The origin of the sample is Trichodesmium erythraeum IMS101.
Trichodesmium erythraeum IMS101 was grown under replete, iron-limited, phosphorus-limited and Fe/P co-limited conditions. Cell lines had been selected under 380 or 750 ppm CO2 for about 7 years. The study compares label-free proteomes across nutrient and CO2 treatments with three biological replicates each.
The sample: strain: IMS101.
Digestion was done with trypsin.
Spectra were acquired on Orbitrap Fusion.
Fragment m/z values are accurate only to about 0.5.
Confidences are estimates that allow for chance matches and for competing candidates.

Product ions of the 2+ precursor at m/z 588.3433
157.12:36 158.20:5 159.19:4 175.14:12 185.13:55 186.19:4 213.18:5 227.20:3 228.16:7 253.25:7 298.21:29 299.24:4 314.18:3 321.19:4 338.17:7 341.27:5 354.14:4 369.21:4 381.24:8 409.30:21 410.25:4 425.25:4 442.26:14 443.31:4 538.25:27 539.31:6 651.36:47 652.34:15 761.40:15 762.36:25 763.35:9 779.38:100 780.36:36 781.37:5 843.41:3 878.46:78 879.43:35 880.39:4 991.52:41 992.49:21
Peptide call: ALLVQLEAYR
Reliability: 99%
Not ruled out: -
Modified residues: none; Calculated monoisotopic mass: 1174.6710 Da; Backbone bonds with an ion: 8 of 9; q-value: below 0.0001; From protein: GDP-L-fucose synthase (fcl, Q118X7); Taxon: Trichodesmium erythraeum
Peak labels: a2 or y1-H2O (157.12); y1 (175.14); b2 (185.13); b3 (298.21); y2-NH3 (321.19); y2 (338.17); a4 (369.21); y6-H2O++ (381.24); y3 (409.30); y3 isotope (410.25); y4 (538.25); y4 isotope (539.31); y5 (651.36); y5 isotope (652.34); y6-H2O (761.40); y6-NH3 (762.36); y6-NH3 isotope (763.35); y6 (779.38); y6 isotope (780.36); y7 (878.46); y7 isotope (879.43); y8 (991.52); y8 isotope (992.49)